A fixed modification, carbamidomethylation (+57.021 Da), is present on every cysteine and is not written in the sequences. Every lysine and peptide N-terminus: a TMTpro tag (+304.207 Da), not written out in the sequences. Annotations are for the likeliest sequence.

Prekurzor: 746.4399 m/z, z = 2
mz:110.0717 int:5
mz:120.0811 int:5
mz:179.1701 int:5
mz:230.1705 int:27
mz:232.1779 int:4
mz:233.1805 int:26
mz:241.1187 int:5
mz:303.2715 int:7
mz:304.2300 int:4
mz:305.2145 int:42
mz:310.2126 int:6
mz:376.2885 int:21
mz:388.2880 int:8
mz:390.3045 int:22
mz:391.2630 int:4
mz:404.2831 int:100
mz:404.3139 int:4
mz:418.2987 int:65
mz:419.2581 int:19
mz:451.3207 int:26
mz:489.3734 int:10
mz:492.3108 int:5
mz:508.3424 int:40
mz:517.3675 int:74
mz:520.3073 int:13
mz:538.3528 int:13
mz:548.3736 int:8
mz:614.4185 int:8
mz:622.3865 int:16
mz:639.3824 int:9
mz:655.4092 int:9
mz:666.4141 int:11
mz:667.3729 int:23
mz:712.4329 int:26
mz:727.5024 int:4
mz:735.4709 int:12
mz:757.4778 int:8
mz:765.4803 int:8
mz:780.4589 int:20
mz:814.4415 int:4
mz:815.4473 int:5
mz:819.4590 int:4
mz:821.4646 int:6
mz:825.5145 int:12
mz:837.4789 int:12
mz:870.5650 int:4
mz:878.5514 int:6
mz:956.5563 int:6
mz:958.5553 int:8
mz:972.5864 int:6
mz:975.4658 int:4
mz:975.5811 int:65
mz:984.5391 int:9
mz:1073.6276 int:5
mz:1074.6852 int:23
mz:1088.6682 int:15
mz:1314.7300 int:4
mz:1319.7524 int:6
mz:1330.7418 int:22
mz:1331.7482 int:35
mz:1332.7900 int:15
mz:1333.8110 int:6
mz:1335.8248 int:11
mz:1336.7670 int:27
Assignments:
451.3207 → y_1
508.3424 → y_2
655.4092 → y_3
712.4329 → y_4
825.5145 → y_5
972.5864 → y_6
1073.6276 → y_7
419.2581 → b_1
520.3073 → b_2
667.3729 → b_3
780.4589 → b_4
837.4789 → b_5
984.5391 → b_6
391.2630 → a_1
492.3108 → a_2
639.3824 → a_3
956.5563 → a_6
120.0811 → imm. F
305.2145 → intact tag
Interpretation: NTFLGFGK
Certainty: high
Elemental formula: C58[13C]14H112N12[15N]4O17
Calculated mass: 1490.8742 Da
Mass error: -6.0 ppm
Share of listed intensity explained: 28%
Protein match: Ubiquitin carboxyl-terminal hydrolase 5 (USP5, P45974)
Residues: 48-55
Organism: Homo sapiens
Neutral mass: 1490.865 Da
Cleavage: one end was not made by the enzyme
Residues whose order the peaks leave open: none

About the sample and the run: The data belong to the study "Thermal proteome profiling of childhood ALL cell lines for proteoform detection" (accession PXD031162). The origin of the sample is Homo sapiens. Sample details: material: cells; health: childhood B cell precursor acute lymphoblastic leukemia; extract: soluble protein after heat treatment; fraction: 57. Proteins were proteolysed with trypsin. Peptides were fragmented with HCD and the spectra were recorded on Q Exactive HF.